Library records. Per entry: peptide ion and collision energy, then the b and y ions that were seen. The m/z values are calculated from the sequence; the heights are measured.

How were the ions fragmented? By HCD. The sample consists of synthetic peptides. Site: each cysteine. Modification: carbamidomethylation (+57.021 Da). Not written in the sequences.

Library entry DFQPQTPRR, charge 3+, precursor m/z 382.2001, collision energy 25
175.119(3) [y1]
214.640(1) [y3^2]
263.103(5) [b2]
265.164(1) [y4^2]
329.193(2) [y5^2]
377.720(100) [y6^2]
391.161(1) [b3]
428.273(2) [y3]
441.749(25) [y7^2]
515.283(1) [y8^2]
529.320(2) [y4]
657.379(1) [y5]

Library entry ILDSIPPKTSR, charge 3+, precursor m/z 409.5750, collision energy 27
175.119(5) [y1]
227.175(8) [b2]
294.677(5) [y5^2]
343.203(100) [y6^2]
363.199(1) [y3]
399.745(4) [y7^2]
429.234(2) [b4]
443.261(6) [y8^2]
500.775(44) [y9^2]
557.317(36) [y10^2]
588.346(17) [y5]
685.399(81) [y6]
798.483(1) [y7]
885.515(3) [y8]
1000.542(1) [y9]

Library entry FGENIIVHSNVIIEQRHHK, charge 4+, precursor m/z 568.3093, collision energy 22
147.113(5) [y1]
205.097(18) [b2]
334.140(6) [b3]
353.199(7) [y5^2]
499.939(9) [y12^3]
530.804(30) [y8^2]
532.962(14) [y13^3]
556.280(11) [b10^2]
561.267(8) [b5]
570.657(35) [y14^3]
605.814(4) [b11^2]
608.352(17) [y15^3]
637.360(5) [y10^2]
646.366(35) [y16^3]
674.351(8) [b6]
680.876(7) [y11^2]
689.380(56) [y17^3]
708.387(100) [y18^3]
708.708(96) [b18^3]
749.405(8) [y12^2]
773.419(4) [b7]
798.940(8) [y13^2]
855.482(6) [y14^2]
925.500(3) [b16^2]

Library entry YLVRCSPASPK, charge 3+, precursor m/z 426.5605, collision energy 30
147.113(9) [y1]
244.166(36) [y2]
250.147(5) [y5^2]
266.666(1) [b4^2]
277.155(8) [b2]
331.198(9) [y3]
402.235(3) [y4]
451.729(9) [y8^2]
499.287(16) [y5]
501.263(100) [y9^2]
557.805(75) [y10^2]
586.320(2) [y6]
746.350(3) [y7]
779.387(3) [b6]

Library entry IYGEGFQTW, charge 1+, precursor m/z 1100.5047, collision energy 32
205.097(100) [y1]
277.155(38) [b2]
306.145(47) [y2]
334.176(30) [b3]
434.203(41) [y3]
463.219(14) [b4]
520.240(6) [b5]
667.309(13) [b6]
795.367(9) [b7]
824.357(4) [y7]
896.415(4) [b8]
987.421(4) [y8]

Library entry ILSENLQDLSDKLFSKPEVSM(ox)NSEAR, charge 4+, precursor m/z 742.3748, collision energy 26
175.119(3) [y1]
227.175(33) [b2]
246.156(4) [y2]
314.207(3) [b3]
443.250(1) [b4]
455.208(1) [y8^2]
462.231(1) [y4]
557.293(1) [b5]
568.256(7) [y10^2]
632.304(3) [y11^2]
647.651(2) [y17^3]
675.820(3) [y12^2]
685.346(6) [y18^3]
723.688(3) [y19^3]
749.354(7) [y13^2]
766.374(7) [y20^3]
804.069(5) [y21^3]
805.896(4) [y14^2]
810.341(3) [y7]
842.083(14) [y22^3]
869.943(3) [y15^2]
885.097(9) [y23^3]
913.463(3) [b8]
914.108(100) [y24^3]
927.457(3) [y16^2]
931.460(2) [b25^3]
951.803(15) [y25^3]
970.973(3) [y17^2]
1027.515(3) [y18^2]
1085.028(3) [y19^2]
1135.505(10) [y10]
1149.057(3) [y20^2]

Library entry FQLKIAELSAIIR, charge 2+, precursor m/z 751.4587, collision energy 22
175.119(6) [y1]
276.134(58) [b2]
288.203(5) [y2]
389.218(48) [b3]
472.324(7) [y4]
517.313(27) [b4]
557.353(25) [y10^2]
559.356(24) [y5]
613.895(74) [y11^2]
630.397(71) [b5]
672.440(26) [y6]
701.434(25) [b6]
801.483(44) [y7]
830.477(23) [b7]
872.520(100) [y8]
943.561(17) [b8]
985.604(100) [y9]
1030.593(15) [b9]
1113.699(39) [y10]
1226.783(21) [y11]